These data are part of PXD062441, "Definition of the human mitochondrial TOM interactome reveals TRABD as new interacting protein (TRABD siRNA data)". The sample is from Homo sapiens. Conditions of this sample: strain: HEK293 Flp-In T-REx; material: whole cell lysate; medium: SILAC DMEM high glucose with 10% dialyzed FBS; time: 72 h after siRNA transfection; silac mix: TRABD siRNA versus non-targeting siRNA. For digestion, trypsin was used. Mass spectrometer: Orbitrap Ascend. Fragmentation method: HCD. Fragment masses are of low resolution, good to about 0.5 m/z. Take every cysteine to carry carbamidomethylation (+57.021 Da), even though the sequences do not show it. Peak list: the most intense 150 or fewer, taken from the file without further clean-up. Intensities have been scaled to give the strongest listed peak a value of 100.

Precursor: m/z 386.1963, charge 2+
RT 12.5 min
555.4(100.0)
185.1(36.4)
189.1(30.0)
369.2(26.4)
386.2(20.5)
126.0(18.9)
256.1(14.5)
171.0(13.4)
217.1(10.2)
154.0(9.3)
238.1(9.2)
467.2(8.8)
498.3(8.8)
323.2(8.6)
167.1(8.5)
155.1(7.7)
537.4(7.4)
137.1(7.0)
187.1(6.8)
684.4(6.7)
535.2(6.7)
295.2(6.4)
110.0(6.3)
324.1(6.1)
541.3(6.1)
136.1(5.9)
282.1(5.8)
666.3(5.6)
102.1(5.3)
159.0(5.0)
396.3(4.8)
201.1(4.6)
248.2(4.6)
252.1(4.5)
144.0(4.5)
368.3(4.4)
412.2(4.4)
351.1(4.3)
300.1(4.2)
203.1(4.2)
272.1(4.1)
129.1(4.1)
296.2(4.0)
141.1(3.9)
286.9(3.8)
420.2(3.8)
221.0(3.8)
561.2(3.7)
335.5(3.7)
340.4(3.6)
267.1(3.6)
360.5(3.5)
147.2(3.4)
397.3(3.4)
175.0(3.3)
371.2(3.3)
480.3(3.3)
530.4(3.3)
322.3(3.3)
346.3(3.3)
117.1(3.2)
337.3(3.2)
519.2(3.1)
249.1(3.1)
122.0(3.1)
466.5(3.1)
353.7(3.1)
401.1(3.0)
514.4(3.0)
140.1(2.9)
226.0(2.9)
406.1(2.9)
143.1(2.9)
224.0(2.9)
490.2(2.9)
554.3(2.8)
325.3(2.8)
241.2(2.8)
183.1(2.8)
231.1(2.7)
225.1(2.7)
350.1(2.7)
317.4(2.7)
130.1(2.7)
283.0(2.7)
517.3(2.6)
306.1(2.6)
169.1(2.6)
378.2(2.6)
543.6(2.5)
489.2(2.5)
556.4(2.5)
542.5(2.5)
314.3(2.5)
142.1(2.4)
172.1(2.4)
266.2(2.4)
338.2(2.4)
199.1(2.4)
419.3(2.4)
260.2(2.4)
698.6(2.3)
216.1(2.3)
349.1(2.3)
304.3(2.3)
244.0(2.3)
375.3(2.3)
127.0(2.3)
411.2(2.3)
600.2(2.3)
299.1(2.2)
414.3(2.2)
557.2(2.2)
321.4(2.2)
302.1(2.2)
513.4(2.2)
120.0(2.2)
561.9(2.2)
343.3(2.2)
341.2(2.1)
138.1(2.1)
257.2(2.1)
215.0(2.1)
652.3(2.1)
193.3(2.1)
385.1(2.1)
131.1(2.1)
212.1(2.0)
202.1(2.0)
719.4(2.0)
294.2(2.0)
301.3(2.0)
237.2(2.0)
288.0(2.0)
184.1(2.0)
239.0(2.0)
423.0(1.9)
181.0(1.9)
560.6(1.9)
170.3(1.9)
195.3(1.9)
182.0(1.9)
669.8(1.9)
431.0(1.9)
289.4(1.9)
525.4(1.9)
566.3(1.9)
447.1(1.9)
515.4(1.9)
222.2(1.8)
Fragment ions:
ion	m/z
y1 +R[Label:13C(6)15N(4)]	185.1
y3 +IA	369.2
y4 +E	498.3
y5 +G	555.4
b2 +SE	217.1
y1-H2O	167.1
y2-H2O	238.1
a2	189.1
y2 or b3-H2O	256.1
y5 iso1	556.4
Peptide call: SEGEIAR[Label:13C(6)15N(4)]
Match confidence: secure, 99%
PTMs: a heavy SILAC label on R7 | Formula: C24[13C]6H52N6[15N]4O13 | Precursor error: -2.3 ppm | Intensity explained: 33% | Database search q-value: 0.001 | Species: Homo sapiens | Precursor neutral mass: 770.378 Da